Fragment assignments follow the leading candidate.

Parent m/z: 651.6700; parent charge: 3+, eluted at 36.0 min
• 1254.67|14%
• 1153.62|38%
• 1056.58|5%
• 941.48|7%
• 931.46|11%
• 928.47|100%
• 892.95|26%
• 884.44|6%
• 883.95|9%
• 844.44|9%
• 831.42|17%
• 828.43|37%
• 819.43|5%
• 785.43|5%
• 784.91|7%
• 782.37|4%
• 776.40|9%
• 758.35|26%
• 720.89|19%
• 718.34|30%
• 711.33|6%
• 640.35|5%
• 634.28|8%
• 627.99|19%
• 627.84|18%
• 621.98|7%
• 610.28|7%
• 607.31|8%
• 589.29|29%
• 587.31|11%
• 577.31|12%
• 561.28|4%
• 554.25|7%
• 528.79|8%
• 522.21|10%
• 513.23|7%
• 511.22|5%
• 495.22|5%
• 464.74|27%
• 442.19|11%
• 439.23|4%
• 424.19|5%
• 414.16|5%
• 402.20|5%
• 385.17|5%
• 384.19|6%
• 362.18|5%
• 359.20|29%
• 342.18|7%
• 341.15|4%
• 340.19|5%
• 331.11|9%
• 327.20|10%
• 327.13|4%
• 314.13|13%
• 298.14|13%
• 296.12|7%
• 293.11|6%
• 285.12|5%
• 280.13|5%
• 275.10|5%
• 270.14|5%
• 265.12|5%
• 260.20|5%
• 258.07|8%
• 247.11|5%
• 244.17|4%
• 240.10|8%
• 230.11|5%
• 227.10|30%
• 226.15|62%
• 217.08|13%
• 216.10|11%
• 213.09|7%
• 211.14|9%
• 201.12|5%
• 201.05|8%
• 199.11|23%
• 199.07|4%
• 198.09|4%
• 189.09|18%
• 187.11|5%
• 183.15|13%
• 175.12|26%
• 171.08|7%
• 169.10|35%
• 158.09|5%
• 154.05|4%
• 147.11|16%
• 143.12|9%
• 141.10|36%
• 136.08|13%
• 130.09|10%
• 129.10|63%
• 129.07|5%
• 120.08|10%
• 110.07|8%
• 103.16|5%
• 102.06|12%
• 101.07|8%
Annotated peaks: 175.12 is y1; 359.20 is y3; 589.29 is y5; 718.34 is y6; 831.42 is y7; 928.47 is y8; 464.74 is y8++; 1056.58 is y9; 1153.62 is y10; 577.31 is y10++; 1254.67 is y11; 627.84 is y11++; 720.89 is y13++; 784.91 is y14++; 828.43 is y15++; 892.95 is y16++; 941.48 is y17++; 627.99 is y17+++; 169.10 is b2; 298.14 is b3; 385.17 is b4; 513.23 is b5; 158.09 is y1-NH3; 342.18 is y3-NH3; 776.40 is y14-NH3++; 819.43 is y15-H2O++; 883.95 is y16-H2O++; 884.44 is y16-NH3++; 280.13 is b3-H2O; 495.22 is b5-H2O; 782.37 is b8-H2O; 141.10 is a2; 270.14 is a3; 183.15 is internal PL-CO; 187.11 is internal SV; 189.09 is internal ES-CO; 198.09 is internal SQ-H2O; 199.07 is internal ES-H2O; 199.11 is internal TP; 201.12 is internal VT; 211.14 is internal PL; 216.10 is internal SQ; 217.08 is internal ES; 226.15 is internal PK; 227.10 is internal PE; 296.12 is internal PES-H2O; 314.13 is internal PES; 327.20 is internal TPK; 340.19 is internal PLE; 402.20 is internal SQSV; 442.19 is internal PESQ; 101.07 is Q immonium; 102.06 is E immonium
Likeliest peptide: APESQSVTPKPLETEPSR 99%
Modifications: none | Monoisotopic mass: 1951.9851 Da | Precursor error: +1.6 ppm | Explained intensity: 69% | Cleavages seen: 14 of 17 | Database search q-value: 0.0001 | Protein match: Solute carrier family 41 member 3 (SLC41A3, Q96GZ6) | Taxon: Homo sapiens | Order taken from the database: S6-V7, T14-E15, P16-S17

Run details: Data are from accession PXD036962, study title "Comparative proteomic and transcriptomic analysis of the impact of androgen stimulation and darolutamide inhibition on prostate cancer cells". Organism of origin: Homo sapiens. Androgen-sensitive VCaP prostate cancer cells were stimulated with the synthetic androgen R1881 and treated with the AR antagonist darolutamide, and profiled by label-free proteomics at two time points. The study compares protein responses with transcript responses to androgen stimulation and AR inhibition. Conditions of this sample: strain: VCaP; material: prostate cancer cell line. The digest was prepared with trypsin. Fragmentation was carried out by HCD, with Q Exactive Plus as the instrument.